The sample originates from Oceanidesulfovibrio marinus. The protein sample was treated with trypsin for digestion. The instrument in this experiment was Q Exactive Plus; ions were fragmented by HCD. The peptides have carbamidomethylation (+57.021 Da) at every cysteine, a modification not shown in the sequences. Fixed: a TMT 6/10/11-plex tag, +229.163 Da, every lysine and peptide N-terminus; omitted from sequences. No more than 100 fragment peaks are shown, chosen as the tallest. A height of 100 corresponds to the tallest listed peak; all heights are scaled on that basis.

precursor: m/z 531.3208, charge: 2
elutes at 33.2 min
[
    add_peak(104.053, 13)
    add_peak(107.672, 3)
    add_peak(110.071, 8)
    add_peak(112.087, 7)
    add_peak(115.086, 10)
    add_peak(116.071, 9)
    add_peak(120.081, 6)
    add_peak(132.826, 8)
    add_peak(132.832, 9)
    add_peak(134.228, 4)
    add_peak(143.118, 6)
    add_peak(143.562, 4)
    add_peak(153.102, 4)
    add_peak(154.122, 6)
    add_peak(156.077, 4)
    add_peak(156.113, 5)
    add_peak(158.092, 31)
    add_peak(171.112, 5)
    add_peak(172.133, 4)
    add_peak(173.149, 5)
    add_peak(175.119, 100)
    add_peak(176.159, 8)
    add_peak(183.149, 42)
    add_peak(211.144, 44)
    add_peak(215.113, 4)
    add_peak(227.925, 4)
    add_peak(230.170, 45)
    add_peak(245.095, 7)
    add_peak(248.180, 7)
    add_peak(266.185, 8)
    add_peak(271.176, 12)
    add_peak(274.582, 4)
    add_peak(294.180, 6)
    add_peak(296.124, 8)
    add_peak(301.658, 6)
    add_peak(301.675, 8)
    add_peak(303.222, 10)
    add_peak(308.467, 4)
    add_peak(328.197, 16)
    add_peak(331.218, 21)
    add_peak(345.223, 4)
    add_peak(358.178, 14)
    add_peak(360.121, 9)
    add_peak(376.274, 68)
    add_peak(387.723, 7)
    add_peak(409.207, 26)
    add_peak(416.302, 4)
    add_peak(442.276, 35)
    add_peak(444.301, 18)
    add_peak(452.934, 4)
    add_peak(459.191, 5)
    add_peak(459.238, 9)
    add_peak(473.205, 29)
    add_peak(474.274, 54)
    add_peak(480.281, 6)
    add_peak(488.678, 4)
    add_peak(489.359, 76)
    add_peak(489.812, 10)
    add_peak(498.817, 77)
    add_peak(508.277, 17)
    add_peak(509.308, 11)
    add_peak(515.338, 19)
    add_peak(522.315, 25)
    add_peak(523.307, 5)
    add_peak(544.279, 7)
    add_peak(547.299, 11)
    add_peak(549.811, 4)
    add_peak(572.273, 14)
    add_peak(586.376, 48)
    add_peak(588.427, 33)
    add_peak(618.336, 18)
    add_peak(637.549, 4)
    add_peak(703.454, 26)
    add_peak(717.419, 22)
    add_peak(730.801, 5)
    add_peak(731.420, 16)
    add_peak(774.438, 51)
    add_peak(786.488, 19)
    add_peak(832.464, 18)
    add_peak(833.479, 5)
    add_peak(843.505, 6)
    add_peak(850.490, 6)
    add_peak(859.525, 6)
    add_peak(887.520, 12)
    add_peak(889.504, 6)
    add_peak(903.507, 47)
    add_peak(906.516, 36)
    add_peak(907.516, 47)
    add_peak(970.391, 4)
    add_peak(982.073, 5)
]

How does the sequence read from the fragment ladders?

Precursor: m/z 531.3208; charge: 2+; neutral mass: 1060.627 Da.

y series, C-terminal end first, starting from the mass of water plus a proton (19.018):
y1 175.119: +156.101 = R
y3 345.223: +170.104 = a gap that may be A + V, or G + L/I (this step gives no order)
y5 547.299: +202.076 = a gap that may be A + M, or D + S, or T + T (this step gives no order)
y6 618.336: +71.037 = A
y7 731.420: +113.084 = L/I
From the end of the y ladder to the whole peptide (MH+): 330.21 = T with the terminal +229.16

The b series goes from the N-terminus, and its starting value is a proton (1.007):
b1 331.218: +330.211 = T with the terminal +229.16
b2 444.301: +113.083 = L/I
b3 515.338: +71.037 = A
b4 586.376: +71.038 = A
b5 717.419: +131.043 = M
b6 774.438: +57.019 = G
b7 887.520: +113.082 = L/I
From the last b ion up to MH+ less water: 156.10 = R

We match the spectrum to TLAAMGLR, calculated mass 1060.627 Da. Telling L from I takes more than these masses.

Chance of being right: 0.99
Assigned peaks: y1 +R 175.119, y3 +GL 345.223, y5 +AM 547.299, y6 +A 618.336, y7 +L 731.420, b1 +T 331.218, b2 +L 444.301, b3 +A 515.338, b4 +A 586.376, b5 +M 717.419, b6 +G 774.438, b7 +L 887.520, y1-NH3 158.092, y2-NH3 271.176, y3-NH3 328.197, y4-NH3 459.238, a1 303.222, a2 416.302, a7 859.525, parent-H2O 2+ 522.315, imm M 104.053, imm R-NH3 112.087, cleaved tag 230.170